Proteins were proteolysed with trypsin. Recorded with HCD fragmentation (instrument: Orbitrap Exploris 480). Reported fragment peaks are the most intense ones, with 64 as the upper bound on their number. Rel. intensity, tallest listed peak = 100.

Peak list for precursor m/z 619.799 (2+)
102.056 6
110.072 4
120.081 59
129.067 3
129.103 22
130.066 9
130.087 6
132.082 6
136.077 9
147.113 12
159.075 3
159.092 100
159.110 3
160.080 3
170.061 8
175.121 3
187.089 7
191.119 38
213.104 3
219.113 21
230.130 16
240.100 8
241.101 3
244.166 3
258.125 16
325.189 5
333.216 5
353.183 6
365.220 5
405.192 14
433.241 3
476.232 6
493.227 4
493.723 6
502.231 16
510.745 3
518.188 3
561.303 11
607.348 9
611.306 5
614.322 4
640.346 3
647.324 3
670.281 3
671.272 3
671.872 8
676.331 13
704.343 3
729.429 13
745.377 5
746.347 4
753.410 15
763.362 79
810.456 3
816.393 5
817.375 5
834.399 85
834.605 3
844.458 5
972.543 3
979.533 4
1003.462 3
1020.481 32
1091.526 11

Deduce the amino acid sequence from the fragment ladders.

From precursor m/z 619.799 and charge 2+, the neutral mass comes to 1237.583 Da.

y ions in order from the C-terminus, measured from water plus a proton (19.018):
y1 147.113: +128.095 = K
y3 333.216: +186.103 = a gap that fits S + V (order open)
y5 561.303: +228.087 = a gap that fits M + P, or N + N (order open)
y6 676.331: +115.028 = D
y7 763.362: +87.031 = S
y8 834.399: +71.037 = A
y9 1020.481: +186.082 = W
y10 1091.526: +71.045 = A
Remainder from the last y ion to MH+: 147.06 = F

Starting from a proton (1.007), the b series reads from the N-terminus:
b2 219.113: +218.106 = a gap that fits A + F (order open)
b3 405.192: +186.079 = W
b4 476.232: +71.040 = A

The steps fix FAWASD(228.087 Da)(186.103 Da)K, where a mass stands for residues that they leave open.

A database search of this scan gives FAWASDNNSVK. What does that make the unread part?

228.087: NN, 228.086 by calculation
186.103: SV, 186.100 by calculation
The whole peptide comes to 1237.573 Da, against 1237.583 measured.

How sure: almost certain
Annotated peaks:
m/z 147.113: y(1)
m/z 333.216: y(3)
m/z 561.303: y(5)
m/z 676.331: y(6)
m/z 763.362: y(7)
m/z 834.399: y(8)
m/z 1020.481: y(9)
m/z 510.745: y(9)^2+
m/z 1091.526: y(10)
m/z 219.113: b(2)
m/z 405.192: b(3)
m/z 476.232: b(4)
m/z 129.103: y(1)-H2O
m/z 130.087: y(1)-NH3
m/z 816.393: y(8)-H2O
m/z 817.375: y(8)-NH3
m/z 1003.462: y(9)-NH3
m/z 502.231: y(9)-NH3^2+
m/z 191.119: a(2)
m/z 159.075: int. AS
m/z 230.130: int. AW-CO
m/z 258.125: int. AW
m/z 120.081: imm. F
m/z 159.092: imm. W